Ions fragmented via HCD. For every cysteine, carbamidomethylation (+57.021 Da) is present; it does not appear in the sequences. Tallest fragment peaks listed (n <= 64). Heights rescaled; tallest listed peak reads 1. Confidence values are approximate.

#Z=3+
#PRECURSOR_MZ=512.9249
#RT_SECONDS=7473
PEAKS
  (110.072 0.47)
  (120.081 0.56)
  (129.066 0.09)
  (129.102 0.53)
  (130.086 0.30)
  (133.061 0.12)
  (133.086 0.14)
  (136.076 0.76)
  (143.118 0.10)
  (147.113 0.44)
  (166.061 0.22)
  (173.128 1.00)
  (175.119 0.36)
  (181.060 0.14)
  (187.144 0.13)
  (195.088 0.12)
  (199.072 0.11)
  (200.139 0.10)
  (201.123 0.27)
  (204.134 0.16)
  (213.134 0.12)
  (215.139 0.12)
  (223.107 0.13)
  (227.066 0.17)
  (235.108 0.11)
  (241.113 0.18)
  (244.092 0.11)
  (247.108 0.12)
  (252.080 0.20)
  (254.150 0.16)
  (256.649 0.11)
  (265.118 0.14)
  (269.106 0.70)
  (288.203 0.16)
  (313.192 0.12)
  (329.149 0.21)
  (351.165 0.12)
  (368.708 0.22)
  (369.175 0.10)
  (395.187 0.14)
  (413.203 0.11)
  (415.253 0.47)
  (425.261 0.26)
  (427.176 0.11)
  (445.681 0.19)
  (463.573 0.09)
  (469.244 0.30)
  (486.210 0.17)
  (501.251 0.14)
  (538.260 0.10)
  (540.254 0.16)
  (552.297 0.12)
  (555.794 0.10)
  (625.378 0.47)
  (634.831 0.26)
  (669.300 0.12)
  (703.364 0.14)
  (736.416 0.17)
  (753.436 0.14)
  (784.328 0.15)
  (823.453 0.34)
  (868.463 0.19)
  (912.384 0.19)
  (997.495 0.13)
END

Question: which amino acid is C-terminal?
Arginine, written R.

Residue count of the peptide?
Its length is 13 residues.

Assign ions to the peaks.
- 269.106: b2
- 625.378: y5
- 110.072: imm H
- 175.119: y1
- 469.244: y12^3
- 634.831: y11^2
- 425.261: y3
- 368.708: y6-NH3^2
- 912.384: b8
- 868.463: y7
- 241.113: a2
- 736.416: y6-NH3
- 540.254: b5
- 288.203: y2
- 784.328: b7
- 703.364: y12^2
- 753.436: y6
- 997.495: y8
- 213.134: y3^2
- 669.300: b6
- 313.192: y5^2
- 256.649: y4^2
- 427.176: b4
- 555.794: y9^2

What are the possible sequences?
MHGTLEDQLSHLR
Match confidence: secure, 99%